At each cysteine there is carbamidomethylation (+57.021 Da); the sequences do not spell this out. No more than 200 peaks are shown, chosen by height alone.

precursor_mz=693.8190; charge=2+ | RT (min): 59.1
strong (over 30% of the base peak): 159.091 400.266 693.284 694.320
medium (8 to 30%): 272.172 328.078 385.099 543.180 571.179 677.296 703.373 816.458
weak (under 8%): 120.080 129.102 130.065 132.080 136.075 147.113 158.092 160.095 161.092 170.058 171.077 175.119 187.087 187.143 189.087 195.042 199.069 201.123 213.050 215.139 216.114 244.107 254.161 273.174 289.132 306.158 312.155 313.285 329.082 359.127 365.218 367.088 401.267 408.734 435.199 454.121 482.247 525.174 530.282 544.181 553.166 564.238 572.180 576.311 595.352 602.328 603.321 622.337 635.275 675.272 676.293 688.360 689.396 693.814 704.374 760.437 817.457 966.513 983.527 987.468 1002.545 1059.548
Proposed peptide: DN(-nh3)DGWLTSDPRK
Certainty: moderate, 75%
Not ruled out: something else (very weak, 25%)
Annotation: 129.102 y1-H2O, 147.113 y1, 159.091 Imm-W, 160.095 Imm-W iso1, 161.092 internal TS-CO, 171.077 internal TS-H2O, 187.143 internal LT-CO, 189.087 internal TS, 195.042 b2-H2O, 213.050 b2, 215.139 internal LT, 216.114 internal GW-CO, 244.107 internal GW, 254.161 internal PR, 328.078 b3, 329.082 b3 iso1, 367.088 b4-H2O, 385.099 b4, 400.266 y3, 401.267 y3 iso1, 408.734 y7^2, 530.282 y9^2, 543.180 a5, 544.181 a5 iso1, 553.166 b5-H2O, 571.179 b5, 572.180 b5 iso1, 602.328 y5, 693.814 parent^2, 703.373 y6, 704.374 y6 iso1, 816.458 y7, 817.457 y7 iso1, 1002.545 y8, 1059.548 y9

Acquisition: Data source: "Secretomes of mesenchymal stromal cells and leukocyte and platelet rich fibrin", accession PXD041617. Derived from Homo sapiens. The study compares the secreted proteome of human bone marrow mesenchymal stromal cells with that of leukocyte- and platelet-rich fibrin, an established growth-factor therapy, in the context of wound healing and regeneration. Conditioned media from three donors per group were analysed by label-free quantitative proteomics, with an additional pooled sample per group. Experimental condition: material: L-PRF conditioned medium; extract: conditioned medium, 3 kDa ultrafiltration. Enzyme: trypsin. Recorded with HCD fragmentation (instrument: LTQ Orbitrap Elite).